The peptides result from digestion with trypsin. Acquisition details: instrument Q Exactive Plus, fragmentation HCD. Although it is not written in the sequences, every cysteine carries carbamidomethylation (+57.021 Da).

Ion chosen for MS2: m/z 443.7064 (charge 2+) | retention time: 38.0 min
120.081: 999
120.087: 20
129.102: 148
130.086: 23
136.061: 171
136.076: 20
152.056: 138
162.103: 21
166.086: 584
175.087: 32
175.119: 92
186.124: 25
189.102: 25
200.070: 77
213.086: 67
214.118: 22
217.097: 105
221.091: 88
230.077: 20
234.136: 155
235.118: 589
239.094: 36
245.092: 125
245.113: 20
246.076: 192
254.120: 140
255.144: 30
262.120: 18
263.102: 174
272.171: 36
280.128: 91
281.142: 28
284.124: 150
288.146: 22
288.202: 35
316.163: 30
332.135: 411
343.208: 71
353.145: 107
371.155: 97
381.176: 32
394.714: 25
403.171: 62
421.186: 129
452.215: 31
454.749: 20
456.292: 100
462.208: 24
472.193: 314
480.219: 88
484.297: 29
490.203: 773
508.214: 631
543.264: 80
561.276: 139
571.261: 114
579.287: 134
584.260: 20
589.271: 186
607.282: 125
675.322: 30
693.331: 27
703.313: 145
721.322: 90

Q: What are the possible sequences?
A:
  HPDASVNF (confident, 98%)

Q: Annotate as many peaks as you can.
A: y1 = 166.09, y2 = 280.13, b2 = 235.12, b4 = 421.19, b5 = 508.21, b6 = 607.28, b7 = 721.32, y2-H2O = 262.12, y2-NH3 = 263.10, b3-H2O = 332.14, b4-H2O = 403.17, b5-H2O = 490.20, b6-H2O = 589.27, b7-H2O = 703.31, a5 = 480.22, a6 = 579.29, a7 = 693.33, internal VN-CO = 186.12, internal PD = 213.09, internal VN = 214.12, internal PDA = 284.12, internal PDAS = 371.16, immonium F = 120.08